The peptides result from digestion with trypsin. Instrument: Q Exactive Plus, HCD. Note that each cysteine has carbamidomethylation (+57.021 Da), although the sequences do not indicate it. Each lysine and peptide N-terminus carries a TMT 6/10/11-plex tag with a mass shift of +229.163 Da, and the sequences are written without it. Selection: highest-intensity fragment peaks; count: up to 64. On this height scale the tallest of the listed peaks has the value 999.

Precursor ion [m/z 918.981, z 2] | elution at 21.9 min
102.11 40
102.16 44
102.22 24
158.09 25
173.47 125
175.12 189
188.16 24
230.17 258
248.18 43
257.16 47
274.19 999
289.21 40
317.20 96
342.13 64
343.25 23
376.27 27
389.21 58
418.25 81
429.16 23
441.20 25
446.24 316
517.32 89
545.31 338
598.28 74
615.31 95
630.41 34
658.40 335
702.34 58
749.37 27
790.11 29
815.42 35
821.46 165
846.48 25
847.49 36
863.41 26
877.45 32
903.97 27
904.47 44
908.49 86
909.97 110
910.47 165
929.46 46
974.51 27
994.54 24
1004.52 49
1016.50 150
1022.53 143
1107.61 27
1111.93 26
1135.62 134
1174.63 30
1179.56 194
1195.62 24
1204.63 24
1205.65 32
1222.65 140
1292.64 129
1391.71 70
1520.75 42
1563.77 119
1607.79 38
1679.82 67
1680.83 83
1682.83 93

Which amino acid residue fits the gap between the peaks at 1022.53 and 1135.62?
The distance between the peaks is 113.09, which fits the residue mass of leucine or isoleucine (L/I), 113.08.

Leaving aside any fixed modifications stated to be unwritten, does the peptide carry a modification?
Modifications to report: none.

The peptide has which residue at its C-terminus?
R, arginine.

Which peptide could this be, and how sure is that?
SEVIYSNLSPEDVR - very strong, 99%

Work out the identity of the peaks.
{"y1+": 175.12, "y2+": 274.19, "y3+": 389.21, "y5+": 615.31, "y6+": 702.34, "y7+": 815.42, "y8+": 929.46, "y9+": 1016.50, "y10+": 1179.56, "y11+": 1292.64, "y12+": 1391.71, "y13+": 1520.75, "b1+": 317.20, "b2+": 446.24, "b3+": 545.31, "b4+": 658.40, "b5+": 821.46, "b6+": 908.49, "b7+": 1022.53, "b8+": 1135.62, "b9+": 1222.65, "b12+": 1563.77, "y1-NH3+": 158.09, "y2-NH3+": 257.16, "y5-NH3+": 598.28, "b7-H2O+": 1004.52, "b9-H2O+": 1204.63, "a1+": 289.21, "a2+": 418.25, "a3+": 517.32, "a7+": 994.54, "a8+": 1107.61, "prec-H2O++": 909.97, "prec-NH3++": 910.47, "int PED": 342.13, "int SPED": 429.16, "int PEDV": 441.20, "intact tag": 230.17}